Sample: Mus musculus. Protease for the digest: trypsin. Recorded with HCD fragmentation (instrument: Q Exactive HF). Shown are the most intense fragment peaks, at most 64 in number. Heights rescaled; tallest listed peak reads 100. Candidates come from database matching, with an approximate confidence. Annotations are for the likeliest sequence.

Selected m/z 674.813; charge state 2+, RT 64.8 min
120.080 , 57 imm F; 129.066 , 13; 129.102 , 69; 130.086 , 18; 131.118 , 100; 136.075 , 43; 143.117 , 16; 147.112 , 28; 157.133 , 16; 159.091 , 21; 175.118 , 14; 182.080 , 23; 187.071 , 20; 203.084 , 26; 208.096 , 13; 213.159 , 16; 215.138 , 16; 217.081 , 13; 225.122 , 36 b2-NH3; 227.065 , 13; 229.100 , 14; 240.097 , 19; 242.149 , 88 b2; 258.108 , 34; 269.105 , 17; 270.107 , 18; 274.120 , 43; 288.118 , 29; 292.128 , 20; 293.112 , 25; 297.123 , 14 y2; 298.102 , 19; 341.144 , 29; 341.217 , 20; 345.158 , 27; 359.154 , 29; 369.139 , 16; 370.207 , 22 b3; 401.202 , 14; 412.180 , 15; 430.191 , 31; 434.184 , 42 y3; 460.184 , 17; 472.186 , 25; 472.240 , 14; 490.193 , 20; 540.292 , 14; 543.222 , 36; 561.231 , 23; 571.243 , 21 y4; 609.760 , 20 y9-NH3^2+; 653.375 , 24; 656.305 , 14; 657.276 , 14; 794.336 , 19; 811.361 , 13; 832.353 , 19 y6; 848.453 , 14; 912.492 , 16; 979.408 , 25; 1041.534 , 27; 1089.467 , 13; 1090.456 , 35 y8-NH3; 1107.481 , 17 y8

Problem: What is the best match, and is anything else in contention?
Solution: LQQFFNHHMF [confident, 99%]

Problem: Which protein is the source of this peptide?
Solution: Myosin-2 (Myh2, G3UW82), residues 488 to 497 (not unique: other genes encoding it, 7).

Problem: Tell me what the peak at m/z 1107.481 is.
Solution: The ion y8 gives the peak at m/z 1107.481; it corresponds to the last 8 residues (QFFNHHMF), charge 1+.

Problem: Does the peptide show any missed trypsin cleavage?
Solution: Missed sites: 0.

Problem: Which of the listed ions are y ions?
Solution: y2, y3, y4, y6 and y8.